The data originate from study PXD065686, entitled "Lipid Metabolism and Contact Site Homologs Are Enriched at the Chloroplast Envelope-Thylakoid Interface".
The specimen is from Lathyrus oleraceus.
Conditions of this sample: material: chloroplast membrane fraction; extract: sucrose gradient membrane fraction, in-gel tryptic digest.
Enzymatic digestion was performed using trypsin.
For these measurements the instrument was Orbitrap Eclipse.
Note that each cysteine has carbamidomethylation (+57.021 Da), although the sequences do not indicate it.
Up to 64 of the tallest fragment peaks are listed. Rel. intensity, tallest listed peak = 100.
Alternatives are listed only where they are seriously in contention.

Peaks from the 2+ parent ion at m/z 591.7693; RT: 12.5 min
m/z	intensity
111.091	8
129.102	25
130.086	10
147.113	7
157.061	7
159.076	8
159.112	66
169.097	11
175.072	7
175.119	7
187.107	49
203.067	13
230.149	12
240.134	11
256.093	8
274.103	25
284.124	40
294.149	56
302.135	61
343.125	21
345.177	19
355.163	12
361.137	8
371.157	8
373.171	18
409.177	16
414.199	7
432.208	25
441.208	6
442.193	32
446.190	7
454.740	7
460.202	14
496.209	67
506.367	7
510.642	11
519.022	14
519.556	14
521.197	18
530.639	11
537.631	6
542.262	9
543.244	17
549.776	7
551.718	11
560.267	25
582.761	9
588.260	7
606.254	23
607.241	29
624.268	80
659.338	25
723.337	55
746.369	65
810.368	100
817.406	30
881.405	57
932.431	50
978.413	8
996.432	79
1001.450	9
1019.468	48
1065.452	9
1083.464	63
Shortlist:
#1 VSDASVQSDM(+15.99)K: near certain
Modified residues: oxidation on M10
Formula: C46H79N13O21S
Precursor error: +0.5 ppm
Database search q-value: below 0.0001
Annotated peaks: 147.113 y1 +K, 294.149 y2 +M(+15.99), 409.177 y3 +D, 496.209 y4 +S, 624.268 y5 +Q, 723.337 y6 +V, 810.368 y7 +S, 881.405 y8 +A, 441.208 y8^2, 996.432 y9 +D, 1083.464 y10 +S, 187.107 b2 +VS, 302.135 b3 +D, 373.171 b4 +A, 460.202 b5 +S, 129.102 y1-H2O, 130.086 y1-NH3, 230.149 y2-CH4SO, 560.267 y5-CH4SO, 606.254 y5-H2O, 607.241 y5-NH3, 659.338 y6-CH4SO, 746.369 y7-CH4SO, 817.406 y8-CH4SO, 932.431 y9-CH4SO, 978.413 y9-H2O, 1019.468 y10-CH4SO, 1065.452 y10-H2O, 169.097 b2-H2O, 284.124 b3-H2O, 355.163 b4-H2O, 442.193 b5-H2O, 159.112 a2, 345.177 a4, 432.208 a5, 582.761 parent-H2O^2, 159.076 int. AS, 175.072 int. SD-CO, 203.067 int. SD, 256.093 int. SDA-H2O, 274.103 int. SDA, 361.137 int. SDAS